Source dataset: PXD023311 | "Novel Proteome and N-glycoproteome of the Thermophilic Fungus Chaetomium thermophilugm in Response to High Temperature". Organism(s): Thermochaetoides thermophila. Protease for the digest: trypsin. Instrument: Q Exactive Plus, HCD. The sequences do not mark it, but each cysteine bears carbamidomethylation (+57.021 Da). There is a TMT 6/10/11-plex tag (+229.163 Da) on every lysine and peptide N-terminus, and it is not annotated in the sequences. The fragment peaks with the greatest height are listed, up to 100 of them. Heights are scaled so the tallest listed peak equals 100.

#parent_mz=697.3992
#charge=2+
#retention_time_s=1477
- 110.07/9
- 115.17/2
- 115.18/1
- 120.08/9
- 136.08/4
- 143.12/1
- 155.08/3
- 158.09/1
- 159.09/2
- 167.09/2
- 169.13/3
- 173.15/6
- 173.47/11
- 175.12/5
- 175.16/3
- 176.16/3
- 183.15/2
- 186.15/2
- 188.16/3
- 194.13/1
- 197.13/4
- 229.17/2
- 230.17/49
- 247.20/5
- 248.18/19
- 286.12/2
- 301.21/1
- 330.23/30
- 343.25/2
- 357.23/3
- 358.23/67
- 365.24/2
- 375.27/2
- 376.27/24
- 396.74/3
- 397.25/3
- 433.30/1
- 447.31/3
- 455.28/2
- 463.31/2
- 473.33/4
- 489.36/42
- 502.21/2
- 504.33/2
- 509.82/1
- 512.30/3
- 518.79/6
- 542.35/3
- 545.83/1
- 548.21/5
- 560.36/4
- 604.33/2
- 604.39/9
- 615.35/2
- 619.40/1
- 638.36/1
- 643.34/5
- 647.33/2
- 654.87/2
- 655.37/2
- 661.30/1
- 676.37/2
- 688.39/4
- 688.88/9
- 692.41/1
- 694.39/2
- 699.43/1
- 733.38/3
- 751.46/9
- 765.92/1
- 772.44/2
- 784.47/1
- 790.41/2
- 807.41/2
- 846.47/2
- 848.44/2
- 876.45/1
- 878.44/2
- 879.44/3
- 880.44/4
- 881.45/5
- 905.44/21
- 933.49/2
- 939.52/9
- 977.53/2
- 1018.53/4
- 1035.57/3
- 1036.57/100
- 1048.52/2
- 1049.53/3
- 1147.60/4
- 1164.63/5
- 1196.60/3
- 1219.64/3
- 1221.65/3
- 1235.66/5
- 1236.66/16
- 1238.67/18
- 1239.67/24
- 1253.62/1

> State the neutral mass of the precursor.
Computed: 1392.784 Da. Method: (m/z − 1.00728) × 2.

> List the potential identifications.
- QPGMFDLK	99%

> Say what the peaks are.
120.08 immonium F; 155.08 int(PG); 230.17 tag ion; 286.12 int(PGM); 330.23 a1; 358.23 b1; 376.27 y1; 455.28 b2; 489.36 y2; 512.30 b3; 518.79 y7++; 548.21 int(PGMFD); 604.39 y3; 615.35 a4; 643.34 b4; 661.30 int(PGMFDL); 688.39 parent-H2O++; 688.88 parent-NH3++; 751.46 y4; 790.41 b5; 905.44 b6; 939.52 y6; 1018.53 b7; 1036.57 y7

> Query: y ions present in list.
y1, y2, y3, y4, y6 and y7.